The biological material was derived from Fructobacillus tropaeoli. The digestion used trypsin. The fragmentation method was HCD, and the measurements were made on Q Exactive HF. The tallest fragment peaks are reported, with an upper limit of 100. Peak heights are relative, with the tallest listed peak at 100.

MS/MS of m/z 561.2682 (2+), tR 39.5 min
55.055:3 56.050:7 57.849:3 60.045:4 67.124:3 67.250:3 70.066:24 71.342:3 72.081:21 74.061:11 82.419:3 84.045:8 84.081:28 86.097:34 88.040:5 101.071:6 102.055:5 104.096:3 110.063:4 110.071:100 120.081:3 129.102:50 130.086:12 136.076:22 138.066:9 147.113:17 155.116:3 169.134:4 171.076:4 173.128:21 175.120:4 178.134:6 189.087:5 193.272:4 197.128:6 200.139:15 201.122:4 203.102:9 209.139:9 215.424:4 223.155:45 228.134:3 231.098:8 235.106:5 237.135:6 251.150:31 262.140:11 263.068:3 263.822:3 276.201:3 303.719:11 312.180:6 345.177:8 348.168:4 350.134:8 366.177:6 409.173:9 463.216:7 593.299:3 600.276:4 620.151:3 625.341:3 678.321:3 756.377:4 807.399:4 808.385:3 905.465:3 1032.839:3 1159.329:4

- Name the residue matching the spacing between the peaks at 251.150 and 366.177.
  The peaks are 115.027 apart, matching aspartate (D) with residue mass 115.027.

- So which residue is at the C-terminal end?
  It is lysine (K).

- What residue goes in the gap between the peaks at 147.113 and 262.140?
  The observed gap, 115.027, agrees with the residue mass of aspartate (D), 115.027.

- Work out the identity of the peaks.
  y1 +K: 147.113
y2 +D: 262.140
y3 +M(ox): 409.173
y5 +AL: 593.299
b2 +HL: 251.150
b3 +D: 366.177
b5 +YA: 600.276
y1-H2O: 129.102
y1-NH3: 130.086
y3-CH4SO: 345.177
b3-H2O: 348.168
a2: 223.155
int YA: 235.106
int M(ox)D: 263.068
int DYA: 350.134
int LDYA: 463.216
immonium K-NH3: 84.081
immonium L/I: 86.097
immonium D: 88.040
immonium H: 110.071
immonium Y: 136.076

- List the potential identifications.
  HLDYALM(ox)DK (0.99)

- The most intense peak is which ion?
  Ion immonium H is the peak at m/z 110.071: the immonium ion of histidine.

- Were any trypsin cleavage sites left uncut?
  The peptide contains none.

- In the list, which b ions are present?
  b2, b3 and b5.

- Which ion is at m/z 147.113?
  The peak at m/z 147.113 is the ion y1, which here means the last residue (K), charge 1+.